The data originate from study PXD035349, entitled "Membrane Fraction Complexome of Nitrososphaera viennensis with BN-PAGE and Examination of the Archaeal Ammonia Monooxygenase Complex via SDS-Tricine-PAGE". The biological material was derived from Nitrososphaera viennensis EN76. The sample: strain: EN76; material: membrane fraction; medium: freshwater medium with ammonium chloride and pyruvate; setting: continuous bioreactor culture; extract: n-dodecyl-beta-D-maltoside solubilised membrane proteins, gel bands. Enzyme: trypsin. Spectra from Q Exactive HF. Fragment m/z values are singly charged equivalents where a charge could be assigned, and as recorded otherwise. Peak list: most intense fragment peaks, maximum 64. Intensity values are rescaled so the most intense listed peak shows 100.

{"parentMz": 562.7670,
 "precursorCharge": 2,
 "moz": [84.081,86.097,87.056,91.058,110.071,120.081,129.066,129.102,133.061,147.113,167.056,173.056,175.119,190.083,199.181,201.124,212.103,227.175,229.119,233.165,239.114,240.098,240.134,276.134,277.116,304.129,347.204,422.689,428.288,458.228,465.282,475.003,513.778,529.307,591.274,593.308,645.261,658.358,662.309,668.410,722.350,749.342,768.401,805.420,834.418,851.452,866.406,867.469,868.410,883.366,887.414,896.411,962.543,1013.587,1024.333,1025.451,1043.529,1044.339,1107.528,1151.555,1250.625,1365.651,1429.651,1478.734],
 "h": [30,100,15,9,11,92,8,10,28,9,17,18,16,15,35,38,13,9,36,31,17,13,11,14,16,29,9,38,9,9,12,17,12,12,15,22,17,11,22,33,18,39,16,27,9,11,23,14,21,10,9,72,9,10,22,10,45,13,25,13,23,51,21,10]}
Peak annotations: 175.119 = y1, 347.204 = y3, 591.274 = y5, 662.309 = y6, 749.342 = y7, 896.411 = y8, 1025.451 = y9, 229.119 = b2, 201.124 = a2, 120.081 = imm(F)
Interpretation: VEFSAEDATR [confident, 99%]
Modifications: none | Formula: C47H73N13O19 | Monoisotopic mass: 1123.5146 Da | Error: +4.3 ppm | Explained intensity: 25% | Backbone bonds with an ion: 7 of 9 | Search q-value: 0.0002 | Neutral mass: 1123.519 Da | Residues whose order the peaks leave open: E6-D7, A8-T9